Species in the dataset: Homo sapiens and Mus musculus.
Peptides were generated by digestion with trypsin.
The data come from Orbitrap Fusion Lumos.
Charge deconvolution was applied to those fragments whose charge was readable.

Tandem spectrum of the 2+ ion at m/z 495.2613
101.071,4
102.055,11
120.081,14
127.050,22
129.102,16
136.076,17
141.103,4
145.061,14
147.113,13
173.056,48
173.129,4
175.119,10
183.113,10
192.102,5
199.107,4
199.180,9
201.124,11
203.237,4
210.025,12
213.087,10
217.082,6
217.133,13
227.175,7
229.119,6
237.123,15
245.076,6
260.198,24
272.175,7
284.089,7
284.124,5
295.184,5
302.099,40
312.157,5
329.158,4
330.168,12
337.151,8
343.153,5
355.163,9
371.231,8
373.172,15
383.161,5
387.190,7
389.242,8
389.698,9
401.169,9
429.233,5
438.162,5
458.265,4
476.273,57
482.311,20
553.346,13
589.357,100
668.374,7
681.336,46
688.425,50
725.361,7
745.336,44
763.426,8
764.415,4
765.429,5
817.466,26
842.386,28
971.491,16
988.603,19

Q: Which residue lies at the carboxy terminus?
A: Lysine, symbol K.

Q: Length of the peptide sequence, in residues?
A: 9 residues long.

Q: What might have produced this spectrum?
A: DDAVLSELK
Match confidence: 99%

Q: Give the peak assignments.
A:
589.36  y5
476.27  y4
688.43  y6
302.10  b3
260.20  y2
129.10  y1-H2O
373.17  a4
147.11  y1
330.17  int. LSE
102.06  immonium E
401.17  b4
371.23  y3-H2O
389.24  y3
284.09  b3-H2O
312.16  int. LSE-H2O
383.16  b4-H2O
429.23  y8-NH3^2
295.18  y5^2
458.27  y4-H2O

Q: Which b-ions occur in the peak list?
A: b3 and b4.

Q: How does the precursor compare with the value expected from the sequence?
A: Compared with the calculated m/z (495.2611), the error amounts to +0.4 ppm.

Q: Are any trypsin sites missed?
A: There are none.